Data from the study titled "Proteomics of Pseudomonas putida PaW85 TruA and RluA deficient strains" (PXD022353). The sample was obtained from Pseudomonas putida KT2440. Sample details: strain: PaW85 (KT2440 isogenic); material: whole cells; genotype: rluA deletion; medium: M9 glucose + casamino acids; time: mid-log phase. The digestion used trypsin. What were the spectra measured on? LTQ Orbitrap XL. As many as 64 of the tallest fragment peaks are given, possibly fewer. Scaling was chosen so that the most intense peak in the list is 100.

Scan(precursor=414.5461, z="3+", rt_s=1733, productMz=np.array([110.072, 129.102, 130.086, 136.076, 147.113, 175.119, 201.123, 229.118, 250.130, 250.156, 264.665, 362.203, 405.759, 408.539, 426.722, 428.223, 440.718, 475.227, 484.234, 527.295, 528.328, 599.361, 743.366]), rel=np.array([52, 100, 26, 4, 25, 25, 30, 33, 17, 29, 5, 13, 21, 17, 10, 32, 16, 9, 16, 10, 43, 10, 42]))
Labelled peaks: 147.113 = y1 +K | 362.203 = y3 +SQ | 250.130 = y4++ +H | 428.223 = b4 | 527.295 = b5 +V | 743.366 = b7 +TD | 440.718 = b8++ +H | 484.234 = b9++ +S | 130.086 = y1-NH3 | 475.227 = b9-H2O++ | 129.102 = a2 | 408.539 = precursor-H2O+++ | 201.123 = internal VT | 110.072 = imm H
Proposed peptides:
1. GVRDVTDHSQK [99%]
Mods: none
Chemical formula: C50H84N18O19
Error: +0.4 ppm
Share of listed intensity explained: 69%
Backbone bonds with an ion: 6 of 10
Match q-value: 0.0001
From protein: Fe/S biogenesis protein NfuA (nfuA, Q88KB2)
Position in protein: 179-189
Order not fixed by the main ion series: G1-D4, T6-D7